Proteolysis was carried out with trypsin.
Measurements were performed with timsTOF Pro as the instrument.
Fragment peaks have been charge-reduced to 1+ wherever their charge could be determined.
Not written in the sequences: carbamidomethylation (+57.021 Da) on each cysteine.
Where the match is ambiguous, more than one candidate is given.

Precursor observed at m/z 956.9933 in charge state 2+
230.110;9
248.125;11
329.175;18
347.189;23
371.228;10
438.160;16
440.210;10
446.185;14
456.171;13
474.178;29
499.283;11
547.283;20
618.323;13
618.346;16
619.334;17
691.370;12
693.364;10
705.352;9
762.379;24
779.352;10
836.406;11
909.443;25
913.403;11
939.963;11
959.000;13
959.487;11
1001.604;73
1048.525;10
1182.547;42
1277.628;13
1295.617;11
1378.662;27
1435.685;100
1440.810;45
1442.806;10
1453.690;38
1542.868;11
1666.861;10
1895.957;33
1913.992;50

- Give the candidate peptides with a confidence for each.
  IFASQASGFSDALTGLVQT
Confidence in the match: 99%

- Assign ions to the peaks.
  230.110,y2-H2O
248.125,y2
347.189,y3
371.228,int TGLV
499.283,y5-H2O
547.283,b5
618.323,b6
618.346,y6
705.352,b7
762.379,b8
909.443,b9
1182.547,b12
1277.628,b13-H2O
1295.617,b13
1378.662,b14-H2O
1435.685,b15-H2O
1453.690,b15

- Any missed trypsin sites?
  None were missed.

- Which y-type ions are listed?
  y2, y3 and y6.

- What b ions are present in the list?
  b5, b6, b7, b8, b9, b12, b13 and b15.

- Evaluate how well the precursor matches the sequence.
  Referenced to the computed m/z of 956.9862, the error is +7.4 ppm.